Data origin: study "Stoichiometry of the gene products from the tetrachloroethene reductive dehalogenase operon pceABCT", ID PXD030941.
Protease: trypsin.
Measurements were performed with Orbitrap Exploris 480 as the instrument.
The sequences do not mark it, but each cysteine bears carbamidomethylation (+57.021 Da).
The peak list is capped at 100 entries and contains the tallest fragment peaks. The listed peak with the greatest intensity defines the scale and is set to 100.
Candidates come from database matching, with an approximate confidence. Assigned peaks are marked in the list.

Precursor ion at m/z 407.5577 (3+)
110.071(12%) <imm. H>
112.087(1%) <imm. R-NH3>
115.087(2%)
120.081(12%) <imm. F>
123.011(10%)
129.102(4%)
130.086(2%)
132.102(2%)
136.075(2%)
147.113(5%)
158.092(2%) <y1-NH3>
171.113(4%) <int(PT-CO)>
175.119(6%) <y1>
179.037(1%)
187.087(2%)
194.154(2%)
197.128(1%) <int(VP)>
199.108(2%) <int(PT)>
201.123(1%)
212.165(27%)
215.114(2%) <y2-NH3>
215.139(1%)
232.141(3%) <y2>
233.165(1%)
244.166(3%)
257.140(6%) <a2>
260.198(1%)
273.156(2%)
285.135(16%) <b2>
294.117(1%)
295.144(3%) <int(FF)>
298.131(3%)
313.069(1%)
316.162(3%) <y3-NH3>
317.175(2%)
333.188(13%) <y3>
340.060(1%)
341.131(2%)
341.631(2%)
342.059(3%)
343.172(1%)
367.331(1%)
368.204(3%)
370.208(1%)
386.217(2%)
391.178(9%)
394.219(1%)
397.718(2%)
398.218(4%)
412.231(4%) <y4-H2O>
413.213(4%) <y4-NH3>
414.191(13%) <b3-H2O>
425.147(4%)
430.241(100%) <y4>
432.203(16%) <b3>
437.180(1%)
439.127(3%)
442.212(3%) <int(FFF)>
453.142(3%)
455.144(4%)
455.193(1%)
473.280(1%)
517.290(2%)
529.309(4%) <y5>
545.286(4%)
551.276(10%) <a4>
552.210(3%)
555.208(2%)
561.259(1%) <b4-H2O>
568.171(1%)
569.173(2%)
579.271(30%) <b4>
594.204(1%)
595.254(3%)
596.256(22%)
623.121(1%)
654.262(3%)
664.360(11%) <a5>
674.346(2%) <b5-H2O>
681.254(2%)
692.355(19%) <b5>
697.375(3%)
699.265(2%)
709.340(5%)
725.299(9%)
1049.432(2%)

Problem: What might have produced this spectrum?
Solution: HFFFLVPTGR, 99%

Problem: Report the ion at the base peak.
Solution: At m/z 430.241: y4, corresponding to the last 4 residues (PTGR), charge 1+.

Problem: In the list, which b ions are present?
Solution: b2, b3, b4 and b5.

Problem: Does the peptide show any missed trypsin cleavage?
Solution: None.